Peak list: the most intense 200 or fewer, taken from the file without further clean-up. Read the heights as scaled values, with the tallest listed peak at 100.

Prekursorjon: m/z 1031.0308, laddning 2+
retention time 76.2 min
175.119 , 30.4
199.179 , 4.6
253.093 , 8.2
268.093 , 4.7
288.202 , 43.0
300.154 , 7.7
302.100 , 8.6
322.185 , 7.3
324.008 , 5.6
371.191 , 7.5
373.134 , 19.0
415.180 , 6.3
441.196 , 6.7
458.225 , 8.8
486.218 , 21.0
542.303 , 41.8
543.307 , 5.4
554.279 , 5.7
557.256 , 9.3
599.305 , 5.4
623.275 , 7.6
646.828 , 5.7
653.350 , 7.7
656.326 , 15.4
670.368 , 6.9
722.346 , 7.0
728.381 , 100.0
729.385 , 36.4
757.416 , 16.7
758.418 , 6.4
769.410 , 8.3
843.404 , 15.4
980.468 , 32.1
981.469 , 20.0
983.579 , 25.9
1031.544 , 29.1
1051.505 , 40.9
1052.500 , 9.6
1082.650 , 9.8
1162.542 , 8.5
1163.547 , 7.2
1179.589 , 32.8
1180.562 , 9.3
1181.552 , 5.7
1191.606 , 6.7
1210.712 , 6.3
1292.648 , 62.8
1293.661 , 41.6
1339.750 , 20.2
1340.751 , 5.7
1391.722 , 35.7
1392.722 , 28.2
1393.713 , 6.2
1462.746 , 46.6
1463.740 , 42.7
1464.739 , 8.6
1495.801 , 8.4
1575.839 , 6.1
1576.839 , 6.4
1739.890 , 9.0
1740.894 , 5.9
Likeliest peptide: IGEDAIAVLQAHDWPGNVR
Reliability: 0.99
Modified residues: none | Chemical formula: C91H141N27O28 | Calculated mass: 2060.0439 Da | Precursor mass error: +1.5 ppm | Matched intensity: 69% | Backbone bonds with an ion: 12 of 18 | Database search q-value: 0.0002 | Stretches of unproven order: I1-E3, L9-Q10, P15-V18
Fragment assignments: 728.381 [y6] | 1292.648 [y11] | 1462.746 [y13] | 1463.740 [y13 isotope] | 542.303 [y5] | 1293.661 [y11 isotope] | 1051.505 [y9] | 729.385 [y6 isotope] | 1391.722 [y12] | 980.468 [y8] | 175.119 [y1] | 1392.722 [y12 isotope] | 486.218 [b5] | 981.469 [y8 isotope] | 373.134 [internal GEDA] | 843.404 [y7] | 1052.500 [y9 isotope] | 458.225 [a5] | 302.100 [internal GED] | 1464.739 [y13 2nd isotope] | 1162.542 [y10-17] | 769.410 [b8] | 253.093 [internal HD] | 300.154 [b3] | 371.191 [internal DAIA] | 1163.547 [y10-17 isotope] | 1576.839 [y14 isotope] | 415.180 [b4] | 1393.713 [y12 2nd isotope] | 1575.839 [y14] | 646.828 [y11^2+] | 543.307 [y5 isotope] | 599.305 [b6]

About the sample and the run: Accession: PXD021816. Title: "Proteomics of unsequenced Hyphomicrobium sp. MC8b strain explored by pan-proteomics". organism=Hyphomicrobium sp. MC8b. The sample: strain: MC8b; material: cells; medium: mineral minimal medium; time: exponential phase; genome: PRJEB40967. Protein cleavage by trypsin. Analysis was carried out on Q Exactive HF.